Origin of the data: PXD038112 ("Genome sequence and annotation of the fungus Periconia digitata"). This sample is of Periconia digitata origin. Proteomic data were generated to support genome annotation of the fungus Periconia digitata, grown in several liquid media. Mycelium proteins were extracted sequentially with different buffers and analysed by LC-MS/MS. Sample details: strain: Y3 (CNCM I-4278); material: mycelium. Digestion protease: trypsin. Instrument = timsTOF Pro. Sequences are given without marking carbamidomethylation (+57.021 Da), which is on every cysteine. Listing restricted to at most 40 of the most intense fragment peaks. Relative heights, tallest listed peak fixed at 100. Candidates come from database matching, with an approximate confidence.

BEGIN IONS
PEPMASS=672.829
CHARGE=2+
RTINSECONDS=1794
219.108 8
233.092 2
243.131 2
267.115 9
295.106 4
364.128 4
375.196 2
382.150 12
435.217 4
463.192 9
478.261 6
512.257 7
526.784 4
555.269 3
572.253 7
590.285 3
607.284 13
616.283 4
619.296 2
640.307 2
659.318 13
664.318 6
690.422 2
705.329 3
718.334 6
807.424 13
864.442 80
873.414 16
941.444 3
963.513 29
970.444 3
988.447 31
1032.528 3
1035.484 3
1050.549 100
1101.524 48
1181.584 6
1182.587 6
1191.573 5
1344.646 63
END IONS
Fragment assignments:
y4: 478.26
y7 +SLE: 807.42
y8 +G: 864.44
y9 +V: 963.51
y10 +S: 1050.55
y11 +M: 1181.58
b2 +YM: 295.11
b3 +S: 382.15
y5-17: 590.29
y10-18: 1032.53
b3-18: 364.13
b4-18: 463.19
a2: 267.12
prec-17^2: 664.32
prec: 1344.65
MT internal: 233.09
LE internal: 243.13
y11+i: 1182.59
Best hit: YMSVGSLEMTVK 99%
Mods: none
Bonds covered: 6 of 11
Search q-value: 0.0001
Organism: Periconia digitata
Measured neutral mass: 1343.643 Da